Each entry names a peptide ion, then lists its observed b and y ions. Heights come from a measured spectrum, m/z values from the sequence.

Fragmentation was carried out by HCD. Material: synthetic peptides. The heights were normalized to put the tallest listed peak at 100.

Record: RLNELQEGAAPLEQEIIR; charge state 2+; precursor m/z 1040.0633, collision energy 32
175.119 100 y1
401.287 33 y3
658.388 67 y5
883.463 67 b7
997.568 33 y8
1082.559 100 b10
1196.663 67 y11
1421.738 33 b13

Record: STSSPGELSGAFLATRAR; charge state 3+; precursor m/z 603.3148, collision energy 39
175.119 15 y1
189.087 23 b2
246.156 5 y2
344.217 1 y6²⁺
402.257 1 y3
417.751 2 y7²⁺
453.269 2 y8²⁺
481.780 9 y9²⁺
503.305 2 y4
525.296 23 y10²⁺
574.342 5 y5
581.838 34 y11²⁺
646.359 17 y12²⁺
674.870 55 y13²⁺
687.426 3 y6
723.397 100 y14²⁺
766.913 15 y15²⁺
810.429 30 y16²⁺
834.494 4 y7
905.532 2 y8
962.553 4 y9
1049.585 7 y10
1162.669 2 y11
1348.733 1 y13

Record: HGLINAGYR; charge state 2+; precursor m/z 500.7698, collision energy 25
175.119 6 y1
195.088 49 b2
308.172 25 b3
395.204 4 y3
421.256 13 b4
466.241 5 y4
535.299 4 b5
580.284 26 y5
606.336 2 b6
663.357 3 b7
693.368 40 y6
806.452 43 y7
826.421 4 b8
863.473 100 y8

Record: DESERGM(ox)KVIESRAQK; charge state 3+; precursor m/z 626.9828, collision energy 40
147.113 14 y1
245.077 28 b2
275.171 3 y2
295.174 2 y5²⁺
332.109 2 b3
346.208 5 y3
411.158 2 b7²⁺
416.238 7 y7²⁺
465.772 3 y8²⁺
475.206 3 b8²⁺
502.310 3 y4
524.740 17 b9²⁺
529.819 2 y9²⁺
589.342 41 y5
617.253 7 b5
674.274 5 b6
718.384 66 y6
817.936 10 y14²⁺
821.309 12 b7
831.468 100 y7
930.537 22 y8
949.404 10 b8
1058.632 3 y9

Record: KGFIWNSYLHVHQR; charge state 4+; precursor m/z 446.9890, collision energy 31
175.119 22 y1
186.124 5 b2
220.622 4 y3²⁺
263.821 1 y6³⁺
270.156 5 y4²⁺
303.178 25 y2
316.681 6 b5²⁺
318.175 8 y7³⁺
333.192 25 b3
338.686 66 y5²⁺
347.186 1 y8³⁺
395.228 45 y6²⁺
440.236 75 y3
446.276 100 b4
476.759 28 y7²⁺
520.275 64 y8²⁺
539.305 70 y4
555.293 1 b9²⁺
577.297 51 y9²⁺
632.355 15 b5
670.336 5 y10²⁺
676.364 62 y5
746.398 6 b6
789.448 21 y6
833.430 2 b7
952.511 4 y7
1039.543 1 y8

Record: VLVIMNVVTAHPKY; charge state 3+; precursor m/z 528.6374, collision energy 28
182.081 6 y1
213.160 100 b2
310.176 1 y2
312.228 16 b3
358.690 2 y6²⁺
407.229 20 y3
408.224 6 y7²⁺
425.312 2 b4
457.758 1 y8²⁺
514.780 8 y9²⁺
544.288 7 y4
580.300 31 y10²⁺
615.325 4 y5
636.842 32 y11²⁺
670.396 3 b6
686.376 55 y12²⁺
716.373 17 y6
742.918 8 y13²⁺
769.464 2 b7
815.441 17 y7
914.509 5 y8
1028.552 9 y9
1159.593 9 y10

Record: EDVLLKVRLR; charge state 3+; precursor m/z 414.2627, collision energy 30
175.119 5 y1
245.077 9 b2
272.190 3 y4²⁺
336.237 30 y5²⁺
344.145 1 b3
392.779 80 y6²⁺
449.321 100 y7²⁺
498.856 38 y8²⁺
543.373 2 y4
556.369 19 y9²⁺

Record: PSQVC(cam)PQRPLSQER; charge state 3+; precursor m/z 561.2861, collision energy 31
175.119 4 y1
185.092 9 b2
313.151 8 b3
412.219 3 b4
477.235 2 b8²⁺
555.804 27 y9²⁺
572.250 2 b5
635.820 37 y10²⁺
685.354 42 y11²⁺
729.389 5 y6
749.383 48 y12²⁺
792.899 100 y13²⁺

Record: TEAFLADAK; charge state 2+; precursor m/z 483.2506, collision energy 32
147.113 10 y1
218.150 44 y2
231.098 90 b2
302.135 21 b3
332.687 1 y6²⁺
333.177 23 y3
404.214 39 y4
449.203 2 b4
517.298 40 y5
664.366 41 y6
735.404 100 y7
864.446 11 y8